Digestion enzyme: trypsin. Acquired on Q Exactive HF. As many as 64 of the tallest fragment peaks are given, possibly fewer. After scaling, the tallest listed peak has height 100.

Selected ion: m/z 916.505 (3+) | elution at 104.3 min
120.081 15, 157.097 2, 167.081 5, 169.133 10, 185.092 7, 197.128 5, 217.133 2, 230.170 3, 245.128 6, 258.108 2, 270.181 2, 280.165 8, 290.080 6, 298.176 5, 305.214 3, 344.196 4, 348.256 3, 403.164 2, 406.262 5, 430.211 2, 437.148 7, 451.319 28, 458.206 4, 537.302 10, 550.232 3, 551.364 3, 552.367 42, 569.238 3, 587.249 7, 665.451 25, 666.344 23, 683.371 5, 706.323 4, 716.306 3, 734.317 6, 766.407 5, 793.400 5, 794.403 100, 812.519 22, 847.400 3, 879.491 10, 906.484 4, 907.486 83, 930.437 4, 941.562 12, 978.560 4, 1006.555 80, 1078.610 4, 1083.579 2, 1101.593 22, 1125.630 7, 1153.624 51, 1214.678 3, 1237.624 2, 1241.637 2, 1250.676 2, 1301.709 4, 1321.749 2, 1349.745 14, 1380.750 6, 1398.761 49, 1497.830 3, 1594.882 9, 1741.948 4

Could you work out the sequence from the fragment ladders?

Charge 3+ and m/z 916.505 put the neutral mass of the precursor at 2746.493 Da.

y ions: C-terminus first, starting mass water plus a proton (19.018):
y1 451.319: +432.301 = K(+304.21)
y2 552.367: +101.048 = T
y3 665.451: +113.084 = L/I
y4 812.519: +147.068 = F
y5 941.562: +129.043 = E
y6 1101.593: +160.031 = C(+57.02)
y7 1214.678: +113.085 = L/I
y8 1301.709: +87.031 = S
y9 1398.761: +97.052 = P
y10 1497.830: +99.069 = V
y11 1594.882: +97.052 = P
y12 1741.948: +147.066 = F
Going from the last y ion to the whole peptide (MH+): 1005.55 = a gap (residues unknown)

b-ion ladder, read starting at the N-terminus, from a single proton (1.007):
b1 406.262: +405.255 = T with the terminal +304.21
b2 537.302: +131.040 = M
b3 666.344: +129.042 = E
b4 794.403: +128.059 = Q
b5 907.486: +113.083 = L/I
b6 1006.555: +99.069 = V
b7 1153.624: +147.069 = F
b8 1250.676: +97.052 = P
b9 1349.745: +99.069 = V

Match = [TMTpro]-TMEQIVFPVPSIC[Carbamidomethyl]EFLTK[TMTpro], mass (calc.) = 2746.493 Da. Telling L from I takes more than these masses.

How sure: secure
Marked peaks: 120.081 is immonium F, 157.097 is internal PS-CO, 167.081 is internal PS-H2O, 169.133 is internal PV-CO, 185.092 is internal PS, 197.128 is internal PV, 217.133 is internal FP-CO, 245.128 is internal FP, 258.108 is internal EQ, 280.165 is internal PSI-H2O, 290.080 is internal C[Carbamidomethyl]E, 298.176 is internal PSI, 305.214 is cleaved tag, 344.196 is internal VFP, 403.164 is internal IC[Carbamidomethyl]E, 406.262 is b1, 437.148 is internal C[Carbamidomethyl]EF, 451.319 is y1, 458.206 is internal PSIC[Carbamidomethyl], 537.302 is b2, 550.232 is internal IC[Carbamidomethyl]EF, 552.367 is y2, 587.249 is internal PSIC[Carbamidomethyl]E, 665.451 is y3, 666.344 is b3, 734.317 is internal PSIC[Carbamidomethyl]EF, 766.407 is a4, 794.403 is b4, 812.519 is y4, 879.491 is a5, 907.486 is b5, 941.562 is y5, 978.560 is a6, 1006.555 is b6, 1083.579 is y6-H2O, 1101.593 is y6, 1125.630 is a7, 1153.624 is b7, 1214.678 is y7, 1250.676 is b8, 1301.709 is y8, 1321.749 is a9, 1349.745 is b9, 1380.750 is y9-H2O, 1398.761 is y9, 1497.830 is y10, 1594.882 is y11, 1741.948 is y12